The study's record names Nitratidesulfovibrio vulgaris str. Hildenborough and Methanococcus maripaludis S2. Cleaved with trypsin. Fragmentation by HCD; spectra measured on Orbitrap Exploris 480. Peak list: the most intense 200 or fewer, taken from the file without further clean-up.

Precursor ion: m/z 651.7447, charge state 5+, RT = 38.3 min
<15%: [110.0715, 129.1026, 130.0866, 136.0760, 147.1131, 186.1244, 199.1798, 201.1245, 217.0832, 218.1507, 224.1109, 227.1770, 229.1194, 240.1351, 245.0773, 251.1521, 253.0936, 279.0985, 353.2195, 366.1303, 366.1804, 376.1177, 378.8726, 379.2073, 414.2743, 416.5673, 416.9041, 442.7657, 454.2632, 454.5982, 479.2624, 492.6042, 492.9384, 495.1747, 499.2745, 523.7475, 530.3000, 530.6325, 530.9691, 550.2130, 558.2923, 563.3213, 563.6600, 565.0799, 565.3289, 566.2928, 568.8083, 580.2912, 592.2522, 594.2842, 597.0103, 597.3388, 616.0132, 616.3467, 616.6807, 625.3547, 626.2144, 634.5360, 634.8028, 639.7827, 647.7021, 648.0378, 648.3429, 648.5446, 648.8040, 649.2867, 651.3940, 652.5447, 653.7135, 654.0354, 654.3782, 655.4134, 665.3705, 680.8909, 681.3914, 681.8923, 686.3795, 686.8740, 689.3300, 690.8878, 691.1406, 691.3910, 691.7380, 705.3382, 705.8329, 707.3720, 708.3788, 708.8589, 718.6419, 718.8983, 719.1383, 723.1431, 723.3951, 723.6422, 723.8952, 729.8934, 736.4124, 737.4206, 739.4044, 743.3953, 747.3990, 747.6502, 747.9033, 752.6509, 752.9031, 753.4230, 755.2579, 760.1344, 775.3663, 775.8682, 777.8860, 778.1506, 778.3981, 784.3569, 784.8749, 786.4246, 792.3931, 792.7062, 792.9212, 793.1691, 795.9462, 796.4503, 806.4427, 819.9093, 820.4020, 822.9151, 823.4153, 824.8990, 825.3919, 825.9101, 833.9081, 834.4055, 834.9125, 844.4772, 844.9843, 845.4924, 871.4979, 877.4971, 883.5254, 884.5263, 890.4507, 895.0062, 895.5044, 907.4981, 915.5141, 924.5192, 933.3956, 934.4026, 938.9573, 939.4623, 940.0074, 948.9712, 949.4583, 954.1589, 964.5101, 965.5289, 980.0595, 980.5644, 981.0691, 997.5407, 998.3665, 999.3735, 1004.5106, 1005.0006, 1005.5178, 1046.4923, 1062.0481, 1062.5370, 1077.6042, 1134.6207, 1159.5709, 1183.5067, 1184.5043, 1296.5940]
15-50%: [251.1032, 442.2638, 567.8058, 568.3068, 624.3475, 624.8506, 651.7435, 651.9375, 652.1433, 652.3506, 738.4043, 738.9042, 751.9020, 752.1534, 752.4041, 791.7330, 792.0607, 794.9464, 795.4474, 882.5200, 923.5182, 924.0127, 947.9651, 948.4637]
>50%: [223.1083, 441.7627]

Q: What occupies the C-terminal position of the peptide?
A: Lysine (K).

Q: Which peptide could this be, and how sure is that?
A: SYDEMEKDGKILGTVIDILHDPGRSAPVAK (secure)

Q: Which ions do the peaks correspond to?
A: 441.76 is y9^2+ | 223.11 is a2 | 738.40 is y14^2+ | 442.26 is y9^2+ isotope | 567.81 is y11^2+ | 794.95 is y15^2+ | 738.90 is y14^2+ isotope | 624.35 is y12^2+ | 795.45 is y15^2+ isotope | 882.52 is y9 | 947.97 is b17^2+ | 651.74 is parent^5+ | 948.46 is b17^2+ isotope | 568.31 is y11^2+ isotope | 923.52 is y18^2+ | 624.85 is y12^2+ isotope | 251.10 is b2 | 791.73 is b21^3+ | 924.01 is y18^2+ isotope | 792.06 is b21^3+ isotope | 680.89 is y13^2+ | 129.10 is y1-H2O | 616.35 is y18^3+ isotope | 366.13 is b3 | 739.40 is y14^2+ 2nd isotope | 147.11 is y1 | 616.01 is y18^3+ | 681.39 is y13^2+ isotope | 530.30 is y15^3+ | 948.97 is b17^2+ 2nd isotope | 253.09 is HD internal | 833.91 is b15^2+ | 653.71 is y19^3+ | 883.53 is y9 isotope | 454.26 is y13^3+ | 224.11 is a2 isotope | 792.39 is b21^3+ 2nd isotope | 245.08 is DE internal | 924.52 is y18^2+ 2nd isotope | 795.95 is y15^2+ 2nd isotope | 130.09 is y1-NH3 | 378.87 is y11^3+ | 218.15 is y2 | 844.48 is y16^2+ | 530.63 is y15^3+ isotope | 980.06 is y19^2+ | 442.77 is y9^2+ 2nd isotope | 495.17 is b4 | 648.34 is parent-NH3^5+ | 454.60 is y13^3+ isotope | 834.41 is b15^2+ isotope | 136.08 is imm. Y | 824.90 is b15-H2O^2+ | 110.07 is imm. H | 499.27 is y10^2+ | 568.81 is y11^2+ 2nd isotope | 844.98 is y16^2+ isotope | 980.56 is y19^2+ isotope | 997.54 is y10 | 648.54 is parent-NH3^5+ isotope | 199.18 is IL-CO internal | 416.57 is y12^3+ | 1004.51 is b18^2+ | 639.78 is b11-H2O^2+ | 775.37 is b14-H2O^2+ | 379.21 is y11^3+ isotope | 201.12 is y2-NH3 | 681.89 is y13^2+ 2nd isotope | 492.60 is y14^3+ | 705.34 is b12^2+ | 616.68 is y18^3+ 2nd isotope | 625.35 is y12^2+ 2nd isotope | 895.50 is y17^2+ isotope | 1183.51 is b10 | 563.66 is y16^3+ isotope | 796.45 is y15^2+ 3rd isotope | 229.12 is ID internal | 775.87 is b14-H2O^2+ isotope | 376.12 is DEM internal | 479.26 is DILH internal | 786.42 is y15-NH3^2+ | 366.18 is LHD internal | 279.10 is YD internal | 895.01 is y17^2+ | 981.07 is y19^2+ 2nd isotope | 416.90 is y12^3+ isotope | 939.46 is b17-H2O^2+ isotope | 227.18 is IL internal | 530.97 is y15^3+ 2nd isotope | 729.89 is y14-NH3^2+ | 755.26 is b6 | 834.91 is b15^2+ 2nd isotope | 592.25 is b10^2+ | 217.08 is DE-CO internal | 626.21 is b5 | 1296.59 is b11 | 563.32 is y16^3+ | 890.45 is b16^2+ | 492.94 is y14^3+ isotope | 1184.50 is b10 isotope | 251.15 is LH internal | 597.01 is y17^3+ | 186.12 is GK internal | 884.53 is y9 2nd isotope | 414.27 is y4 | 938.96 is b17-H2O^2+ | 845.49 is y16^2+ 2nd isotope

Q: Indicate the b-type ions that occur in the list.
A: b2, b3, b4, b5, b6, b10, b11, b12, b15, b16, b17, b18 and b21.

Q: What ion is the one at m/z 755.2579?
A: m/z 755.2579 is assigned as b6, that is, the first 6 residues (SYDEME), charge 1+.

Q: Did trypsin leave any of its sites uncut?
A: 3 altogether: after K7, K10 and R24.